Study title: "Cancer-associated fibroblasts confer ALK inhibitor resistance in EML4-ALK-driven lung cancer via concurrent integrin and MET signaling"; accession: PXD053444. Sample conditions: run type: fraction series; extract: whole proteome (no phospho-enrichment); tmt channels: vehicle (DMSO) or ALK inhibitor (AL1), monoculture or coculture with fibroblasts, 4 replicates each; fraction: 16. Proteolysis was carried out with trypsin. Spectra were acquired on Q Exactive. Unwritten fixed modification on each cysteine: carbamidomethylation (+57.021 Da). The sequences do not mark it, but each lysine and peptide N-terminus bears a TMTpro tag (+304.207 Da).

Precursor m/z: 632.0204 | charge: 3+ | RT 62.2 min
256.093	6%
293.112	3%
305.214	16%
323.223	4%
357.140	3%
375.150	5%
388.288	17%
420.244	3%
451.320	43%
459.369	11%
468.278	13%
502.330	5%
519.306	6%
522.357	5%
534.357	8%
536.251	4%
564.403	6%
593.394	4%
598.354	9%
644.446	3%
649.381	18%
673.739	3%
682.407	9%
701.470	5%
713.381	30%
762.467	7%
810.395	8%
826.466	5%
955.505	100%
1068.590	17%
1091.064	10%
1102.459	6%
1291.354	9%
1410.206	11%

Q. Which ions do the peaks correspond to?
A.
ion	m/z
y1 +K	451.32
y2 +M(+15.99)	598.35
y3 +D	713.38
y4 +L	826.47
b1 +Y	468.28
b3 +IT	682.41
b6 +GTD	955.51
b7 +I	1068.59
y2-CH4SO	534.36
y3-CH4SO	649.38
y4-CH4SO	762.47
TGTD internal	375.15
cleaved tag	305.21

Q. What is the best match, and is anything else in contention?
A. YITGTDILDM(+15.99)K (99%)

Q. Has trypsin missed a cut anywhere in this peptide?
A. Count: 0.

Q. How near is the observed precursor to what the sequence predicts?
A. Compared with the calculated m/z (632.0211), the error amounts to -1.1 ppm.

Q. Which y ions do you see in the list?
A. y1, y2, y3 and y4.